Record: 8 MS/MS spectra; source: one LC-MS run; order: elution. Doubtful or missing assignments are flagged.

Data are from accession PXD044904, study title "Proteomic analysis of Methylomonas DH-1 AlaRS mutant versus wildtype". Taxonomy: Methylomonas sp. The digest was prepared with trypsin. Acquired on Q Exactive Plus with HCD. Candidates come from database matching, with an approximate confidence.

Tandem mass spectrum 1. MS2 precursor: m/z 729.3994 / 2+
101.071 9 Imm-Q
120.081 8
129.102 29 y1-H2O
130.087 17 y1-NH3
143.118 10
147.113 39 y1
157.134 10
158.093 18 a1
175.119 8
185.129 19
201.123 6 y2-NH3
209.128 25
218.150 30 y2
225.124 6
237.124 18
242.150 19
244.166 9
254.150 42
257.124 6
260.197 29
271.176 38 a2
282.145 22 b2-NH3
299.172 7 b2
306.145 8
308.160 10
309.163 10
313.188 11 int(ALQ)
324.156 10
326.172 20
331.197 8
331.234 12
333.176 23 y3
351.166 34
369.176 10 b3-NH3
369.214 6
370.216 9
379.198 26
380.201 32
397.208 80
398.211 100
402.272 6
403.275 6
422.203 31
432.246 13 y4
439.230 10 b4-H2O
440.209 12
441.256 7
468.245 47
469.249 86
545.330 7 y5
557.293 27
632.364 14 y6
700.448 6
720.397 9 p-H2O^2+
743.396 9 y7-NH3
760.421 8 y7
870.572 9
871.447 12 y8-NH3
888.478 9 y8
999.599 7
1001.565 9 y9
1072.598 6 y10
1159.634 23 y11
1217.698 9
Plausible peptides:
1. (+57.02)-QISALQQSLVDAK, probability 0.55

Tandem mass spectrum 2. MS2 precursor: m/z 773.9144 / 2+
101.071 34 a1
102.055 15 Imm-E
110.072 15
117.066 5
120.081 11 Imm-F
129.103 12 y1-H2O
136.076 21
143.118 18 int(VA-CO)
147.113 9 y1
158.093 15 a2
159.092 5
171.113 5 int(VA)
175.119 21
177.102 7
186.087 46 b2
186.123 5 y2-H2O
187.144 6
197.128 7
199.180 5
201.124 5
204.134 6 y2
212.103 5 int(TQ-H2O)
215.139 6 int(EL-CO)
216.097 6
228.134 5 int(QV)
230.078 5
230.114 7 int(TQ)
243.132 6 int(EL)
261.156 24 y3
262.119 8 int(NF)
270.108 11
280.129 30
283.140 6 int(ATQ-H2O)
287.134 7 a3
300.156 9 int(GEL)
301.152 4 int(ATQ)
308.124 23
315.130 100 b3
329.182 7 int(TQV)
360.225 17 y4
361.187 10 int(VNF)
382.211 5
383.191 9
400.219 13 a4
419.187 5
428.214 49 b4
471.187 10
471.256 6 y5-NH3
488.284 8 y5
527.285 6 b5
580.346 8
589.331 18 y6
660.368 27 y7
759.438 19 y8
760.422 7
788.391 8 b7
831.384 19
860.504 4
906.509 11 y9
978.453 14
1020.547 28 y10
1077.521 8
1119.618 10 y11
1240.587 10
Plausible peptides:
1. (+57.02)-AGELVNFVATQVGGK, probability 0.75

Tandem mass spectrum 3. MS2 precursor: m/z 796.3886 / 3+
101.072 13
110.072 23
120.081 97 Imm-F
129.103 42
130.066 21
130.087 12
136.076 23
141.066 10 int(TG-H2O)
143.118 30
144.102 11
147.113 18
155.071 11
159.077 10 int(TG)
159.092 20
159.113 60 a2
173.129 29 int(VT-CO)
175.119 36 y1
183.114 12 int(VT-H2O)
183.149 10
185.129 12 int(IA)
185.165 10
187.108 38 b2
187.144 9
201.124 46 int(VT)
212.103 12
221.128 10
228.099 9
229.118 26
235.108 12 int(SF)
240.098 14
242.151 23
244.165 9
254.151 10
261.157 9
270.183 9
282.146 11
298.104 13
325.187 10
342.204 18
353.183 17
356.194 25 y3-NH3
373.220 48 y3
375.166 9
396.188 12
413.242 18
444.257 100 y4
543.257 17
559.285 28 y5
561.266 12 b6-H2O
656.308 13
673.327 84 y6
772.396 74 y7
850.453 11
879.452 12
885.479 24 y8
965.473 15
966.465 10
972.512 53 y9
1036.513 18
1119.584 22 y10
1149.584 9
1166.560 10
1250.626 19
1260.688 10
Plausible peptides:
1. SVTGSFIADGSGSTFSLVNDAPTR as its M+1 isotope, probability 0.90
Elemental formula: C102H160N28O38 | Calculated mass: 2385.1448 Da

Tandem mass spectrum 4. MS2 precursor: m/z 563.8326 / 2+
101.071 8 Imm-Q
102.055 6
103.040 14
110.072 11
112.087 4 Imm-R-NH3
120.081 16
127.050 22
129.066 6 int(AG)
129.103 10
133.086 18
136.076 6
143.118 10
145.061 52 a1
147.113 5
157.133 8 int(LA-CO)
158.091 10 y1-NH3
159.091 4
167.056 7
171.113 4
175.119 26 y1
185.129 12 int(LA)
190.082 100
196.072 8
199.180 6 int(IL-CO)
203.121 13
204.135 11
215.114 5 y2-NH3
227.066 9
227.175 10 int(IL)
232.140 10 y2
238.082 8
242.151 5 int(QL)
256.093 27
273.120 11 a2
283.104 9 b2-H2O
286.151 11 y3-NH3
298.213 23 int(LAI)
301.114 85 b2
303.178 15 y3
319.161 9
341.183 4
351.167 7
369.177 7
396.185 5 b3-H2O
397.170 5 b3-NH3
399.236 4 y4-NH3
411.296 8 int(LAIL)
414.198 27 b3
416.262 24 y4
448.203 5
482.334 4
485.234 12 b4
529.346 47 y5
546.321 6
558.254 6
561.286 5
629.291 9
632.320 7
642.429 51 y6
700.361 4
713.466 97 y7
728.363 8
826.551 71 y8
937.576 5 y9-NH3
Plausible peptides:
1. (+57.02)-DQLAILLAGR, probability 0.60
2. D(+57.02)QLAILLAGR, probability 0.10
The fragments leave the site open.

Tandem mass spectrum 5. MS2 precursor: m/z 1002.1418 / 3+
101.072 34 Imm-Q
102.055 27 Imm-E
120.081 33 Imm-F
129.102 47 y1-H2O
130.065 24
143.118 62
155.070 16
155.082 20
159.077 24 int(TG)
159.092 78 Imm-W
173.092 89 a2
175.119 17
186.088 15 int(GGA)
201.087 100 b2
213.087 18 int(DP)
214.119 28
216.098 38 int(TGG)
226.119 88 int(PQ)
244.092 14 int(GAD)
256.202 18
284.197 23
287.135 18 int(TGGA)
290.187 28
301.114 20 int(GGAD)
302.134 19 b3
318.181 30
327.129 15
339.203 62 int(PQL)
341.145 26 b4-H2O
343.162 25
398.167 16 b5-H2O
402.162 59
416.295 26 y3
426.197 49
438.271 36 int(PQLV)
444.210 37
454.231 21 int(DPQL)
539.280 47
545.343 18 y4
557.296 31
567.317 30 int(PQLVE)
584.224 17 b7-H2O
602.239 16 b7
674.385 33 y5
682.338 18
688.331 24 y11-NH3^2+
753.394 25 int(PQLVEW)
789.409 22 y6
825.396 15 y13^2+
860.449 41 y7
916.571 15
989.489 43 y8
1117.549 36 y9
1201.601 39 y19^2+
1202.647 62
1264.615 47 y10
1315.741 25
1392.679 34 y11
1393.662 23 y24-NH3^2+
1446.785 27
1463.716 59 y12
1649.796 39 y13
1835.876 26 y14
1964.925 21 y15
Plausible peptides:
1. AETGGADPQLVEWWAQFQEADEELRK as its M+1 isotope, probability 0.99
Elemental formula: C133H195N35O45 | Calculated mass: 3002.4046 Da

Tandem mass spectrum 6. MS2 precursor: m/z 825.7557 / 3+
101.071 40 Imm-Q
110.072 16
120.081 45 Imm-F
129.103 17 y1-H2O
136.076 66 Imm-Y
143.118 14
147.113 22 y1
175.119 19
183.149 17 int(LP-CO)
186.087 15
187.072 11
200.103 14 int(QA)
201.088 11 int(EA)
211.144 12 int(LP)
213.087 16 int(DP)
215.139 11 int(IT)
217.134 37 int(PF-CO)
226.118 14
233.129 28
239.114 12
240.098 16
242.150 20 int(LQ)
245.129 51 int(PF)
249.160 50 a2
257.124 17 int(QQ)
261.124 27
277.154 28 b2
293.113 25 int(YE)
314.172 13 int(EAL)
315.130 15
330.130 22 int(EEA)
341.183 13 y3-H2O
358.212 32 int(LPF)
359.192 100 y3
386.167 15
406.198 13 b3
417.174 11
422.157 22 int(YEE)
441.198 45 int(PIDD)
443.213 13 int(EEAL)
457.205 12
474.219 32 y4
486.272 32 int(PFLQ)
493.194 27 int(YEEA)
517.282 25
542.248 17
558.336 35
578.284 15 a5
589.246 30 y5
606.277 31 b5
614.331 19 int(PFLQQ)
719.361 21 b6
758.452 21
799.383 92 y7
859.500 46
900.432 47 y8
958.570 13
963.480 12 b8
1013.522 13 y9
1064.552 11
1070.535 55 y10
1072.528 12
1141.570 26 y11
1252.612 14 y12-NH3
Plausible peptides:
1. IYEEALPFLQQAGITPIDDPDK as its M+2 isotope, probability 0.98
Elemental formula: C113H173N25O37 | Calculated mass: 2472.2424 Da

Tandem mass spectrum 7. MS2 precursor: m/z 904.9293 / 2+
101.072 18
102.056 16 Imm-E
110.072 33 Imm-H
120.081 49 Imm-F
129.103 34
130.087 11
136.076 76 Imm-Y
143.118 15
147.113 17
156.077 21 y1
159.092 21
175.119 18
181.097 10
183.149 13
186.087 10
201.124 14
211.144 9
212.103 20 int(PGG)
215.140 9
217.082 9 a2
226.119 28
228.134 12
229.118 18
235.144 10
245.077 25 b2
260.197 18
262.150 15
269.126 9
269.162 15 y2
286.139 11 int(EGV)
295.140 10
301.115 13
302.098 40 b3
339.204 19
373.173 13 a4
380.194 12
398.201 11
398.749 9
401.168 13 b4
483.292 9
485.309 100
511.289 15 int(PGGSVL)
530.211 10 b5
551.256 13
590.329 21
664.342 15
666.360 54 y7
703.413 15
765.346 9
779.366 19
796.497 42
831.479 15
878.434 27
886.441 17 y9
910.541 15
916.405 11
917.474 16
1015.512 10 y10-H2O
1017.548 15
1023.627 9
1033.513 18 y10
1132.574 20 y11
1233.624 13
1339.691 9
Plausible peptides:
1. DEGVEFVFGYPGGSVLH, probability 0.99
Elemental formula: C84H117N19O26 | Calculated mass: 1807.8417 Da | Peptide ends: one end was not made by the enzyme

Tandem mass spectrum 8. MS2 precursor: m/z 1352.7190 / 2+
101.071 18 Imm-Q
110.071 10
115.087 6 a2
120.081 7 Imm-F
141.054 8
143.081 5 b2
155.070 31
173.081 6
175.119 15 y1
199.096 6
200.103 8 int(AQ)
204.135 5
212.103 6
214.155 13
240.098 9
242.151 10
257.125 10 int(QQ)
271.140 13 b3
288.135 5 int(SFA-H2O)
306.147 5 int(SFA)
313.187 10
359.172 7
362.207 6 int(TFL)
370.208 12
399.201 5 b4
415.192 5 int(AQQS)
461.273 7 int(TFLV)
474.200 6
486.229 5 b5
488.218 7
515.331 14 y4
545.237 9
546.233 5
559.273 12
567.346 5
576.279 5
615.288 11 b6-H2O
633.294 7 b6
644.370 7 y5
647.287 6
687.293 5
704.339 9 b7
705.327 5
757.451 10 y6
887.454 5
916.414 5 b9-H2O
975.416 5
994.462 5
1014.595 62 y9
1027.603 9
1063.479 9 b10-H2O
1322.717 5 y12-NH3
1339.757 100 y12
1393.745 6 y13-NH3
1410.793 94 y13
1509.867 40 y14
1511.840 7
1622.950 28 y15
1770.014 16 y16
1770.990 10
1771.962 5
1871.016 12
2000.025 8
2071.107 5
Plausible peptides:
1. AAQQSFAETFLVAPIDGTVLENILR as its M+1 isotope, probability 0.99
Elemental formula: C122H195N31O38 | Calculated mass: 2702.4279 Da